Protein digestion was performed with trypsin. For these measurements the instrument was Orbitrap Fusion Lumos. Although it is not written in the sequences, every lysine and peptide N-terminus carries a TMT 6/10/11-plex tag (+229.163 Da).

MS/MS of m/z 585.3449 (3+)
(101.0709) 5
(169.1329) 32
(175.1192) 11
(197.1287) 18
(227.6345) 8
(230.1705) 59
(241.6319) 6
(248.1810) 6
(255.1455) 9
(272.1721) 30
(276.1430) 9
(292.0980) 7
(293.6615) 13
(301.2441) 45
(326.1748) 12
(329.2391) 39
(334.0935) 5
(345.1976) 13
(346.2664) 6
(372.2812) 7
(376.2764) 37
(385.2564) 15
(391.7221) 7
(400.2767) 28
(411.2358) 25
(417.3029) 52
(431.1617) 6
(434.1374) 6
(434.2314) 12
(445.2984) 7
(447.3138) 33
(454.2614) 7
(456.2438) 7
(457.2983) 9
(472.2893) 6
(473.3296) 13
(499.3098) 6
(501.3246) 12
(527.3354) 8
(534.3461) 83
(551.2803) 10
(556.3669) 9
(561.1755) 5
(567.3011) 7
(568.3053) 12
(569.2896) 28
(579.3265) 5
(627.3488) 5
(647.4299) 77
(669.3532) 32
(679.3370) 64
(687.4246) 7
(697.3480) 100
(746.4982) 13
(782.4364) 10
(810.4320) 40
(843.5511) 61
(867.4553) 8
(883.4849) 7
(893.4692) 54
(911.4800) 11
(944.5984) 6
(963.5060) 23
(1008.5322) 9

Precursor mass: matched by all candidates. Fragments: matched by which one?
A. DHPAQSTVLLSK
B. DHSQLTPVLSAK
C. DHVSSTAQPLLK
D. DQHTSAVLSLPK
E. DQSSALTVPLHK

B, peptide DHSQLTPVLSAK. The b and y ions that match come to 4 for A, 15 for B, 3 for C, 3 for D and 2 for E.

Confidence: 0.99
Interpreted peaks: y1 (376.2764) | y2 (447.3138) | y3 (534.3461) | y4 (647.4299) | y5 (746.4982) | y6 (843.5511) | y7 (944.5984) | b1 (345.1976) | b2++ (241.6319) | b3 (569.2896) | b4 (697.3480) | b5 (810.4320) | b6 (911.4800) | b6++ (456.2438) | b7 (1008.5322) | b3-H2O (551.2803) | b3-H2O++ (276.1430) | b4-H2O (679.3370) | b6-H2O (893.4692) | a2 (454.2614) | a4 (669.3532) | a5 (782.4364) | a6 (883.4849) | internal-PV-CO (169.1329) | internal-PV (197.1287) | Q immonium (101.0709) | tag ion (230.1705)